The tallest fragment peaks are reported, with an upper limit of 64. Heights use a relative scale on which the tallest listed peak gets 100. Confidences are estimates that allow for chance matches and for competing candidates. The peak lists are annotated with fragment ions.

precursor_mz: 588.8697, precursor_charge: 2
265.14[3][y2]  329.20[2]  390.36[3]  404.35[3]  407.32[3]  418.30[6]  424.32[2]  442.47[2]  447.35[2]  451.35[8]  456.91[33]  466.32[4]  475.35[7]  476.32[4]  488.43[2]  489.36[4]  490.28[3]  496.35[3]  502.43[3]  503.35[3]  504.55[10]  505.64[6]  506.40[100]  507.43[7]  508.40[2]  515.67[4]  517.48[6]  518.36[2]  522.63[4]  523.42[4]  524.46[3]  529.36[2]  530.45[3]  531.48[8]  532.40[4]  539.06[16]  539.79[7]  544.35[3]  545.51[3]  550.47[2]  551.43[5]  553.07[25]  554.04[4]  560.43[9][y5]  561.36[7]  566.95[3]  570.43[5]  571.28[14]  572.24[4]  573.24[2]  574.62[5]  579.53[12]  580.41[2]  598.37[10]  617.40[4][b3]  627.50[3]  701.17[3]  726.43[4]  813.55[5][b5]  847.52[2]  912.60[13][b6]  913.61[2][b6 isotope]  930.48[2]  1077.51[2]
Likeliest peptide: (+304.21)-AQLPVVVF
Reliability: 0.35
Precursor neutral mass: 1175.725 Da

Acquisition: The sample under study is from Homo sapiens. Protein cleavage by trypsin. Acquisition: CID on Orbitrap Eclipse. Low-resolution MS/MS; allow 0.5 m/z on fragment masses.